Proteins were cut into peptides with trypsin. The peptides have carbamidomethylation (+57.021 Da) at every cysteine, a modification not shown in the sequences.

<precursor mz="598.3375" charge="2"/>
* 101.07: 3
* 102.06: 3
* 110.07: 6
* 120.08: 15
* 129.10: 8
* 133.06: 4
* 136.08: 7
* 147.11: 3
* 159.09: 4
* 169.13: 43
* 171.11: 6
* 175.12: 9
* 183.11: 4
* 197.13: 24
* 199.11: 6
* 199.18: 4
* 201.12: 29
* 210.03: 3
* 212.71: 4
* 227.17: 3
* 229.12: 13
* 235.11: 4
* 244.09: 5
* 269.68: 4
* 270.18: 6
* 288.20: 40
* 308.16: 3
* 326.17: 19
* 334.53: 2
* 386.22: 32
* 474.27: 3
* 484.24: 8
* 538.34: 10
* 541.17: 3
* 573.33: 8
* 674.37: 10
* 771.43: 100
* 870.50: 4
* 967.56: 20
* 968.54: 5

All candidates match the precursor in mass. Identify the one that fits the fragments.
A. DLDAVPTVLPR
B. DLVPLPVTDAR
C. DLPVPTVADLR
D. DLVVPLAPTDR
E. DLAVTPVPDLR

Pick C, DLPVPTVADLR. Matched b and y ions stand at 3 for A, 5 for B, 11 for C, 3 for D and 4 for E.

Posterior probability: 0.99
Explained peaks: y7 at 771.43 | internal PV-CO at 169.13 | y2 at 288.20 | y7++ at 386.22 | a2 at 201.12 | internal PV at 197.13 | y9 at 967.56 | b3 at 326.17 | b2 at 229.12 | y6 at 674.37 | y1 at 175.12 | internal PTVAD at 484.24 | y5 at 573.33 | internal PT at 199.11 | internal VA at 171.11 | y8 at 870.50 | y4 at 474.27 | b3-H2O at 308.16